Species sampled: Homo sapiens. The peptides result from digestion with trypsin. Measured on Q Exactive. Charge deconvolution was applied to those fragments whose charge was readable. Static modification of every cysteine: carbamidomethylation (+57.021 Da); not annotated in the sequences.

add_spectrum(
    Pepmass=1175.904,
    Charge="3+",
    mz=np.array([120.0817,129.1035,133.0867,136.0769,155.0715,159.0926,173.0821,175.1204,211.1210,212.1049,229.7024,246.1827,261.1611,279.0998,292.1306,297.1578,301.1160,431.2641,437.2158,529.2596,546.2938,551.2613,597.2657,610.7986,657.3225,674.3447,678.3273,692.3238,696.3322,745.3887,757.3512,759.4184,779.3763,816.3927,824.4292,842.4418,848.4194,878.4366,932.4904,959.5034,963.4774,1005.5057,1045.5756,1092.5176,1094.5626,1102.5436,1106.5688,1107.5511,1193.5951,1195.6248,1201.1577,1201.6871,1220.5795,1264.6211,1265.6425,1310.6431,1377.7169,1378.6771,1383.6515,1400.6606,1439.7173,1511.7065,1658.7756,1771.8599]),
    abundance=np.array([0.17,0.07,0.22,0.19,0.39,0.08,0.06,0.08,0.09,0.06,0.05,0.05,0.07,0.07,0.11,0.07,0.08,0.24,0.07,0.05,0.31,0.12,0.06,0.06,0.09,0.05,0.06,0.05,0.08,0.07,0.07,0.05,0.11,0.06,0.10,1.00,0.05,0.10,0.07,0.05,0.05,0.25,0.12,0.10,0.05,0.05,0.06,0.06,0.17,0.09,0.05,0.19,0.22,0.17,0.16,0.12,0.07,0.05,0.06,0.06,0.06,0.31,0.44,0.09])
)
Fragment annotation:
ion	m/z
imm. F	120.0817
y1-H2O	129.1035
imm. Y	136.0769
b2-NH3	211.1210
y2	246.1827
int FL	261.1611
int YD	279.0998
int QY	292.1306
int PAQ	297.1578
int QN[Deamidated]G	301.1160
y4	431.2641
b5	529.2596
y5	546.2938
int PAQN[Deamidated]GQ	597.2657
b11(2+)	610.7986
y6-NH3	657.3225
y6	674.3447
b12(2+)	692.3238
y7	745.3887
y8	842.4418
b9	963.4774
y9	1005.5057
b10	1092.5176
y10	1106.5688
y11	1193.5951
b11	1220.5795
y12	1264.6211
y13	1377.7169
b12	1383.6515
b13	1511.7065
b14	1658.7756
b15	1771.8599
Top candidate: ARPGM[Oxidation]VSTFEQYQFLYDVIASTYPAQN[Deamidated]GQVK
Probability correct: 0.95
Mods: oxidation on M5 and deamidation on N27 | Formula: C159H237N39O50S | From protein: Receptor-type tyrosine-protein phosphatase C (PTPRC, P08575) | Species: Homo sapiens | Neutral mass: 3524.690 Da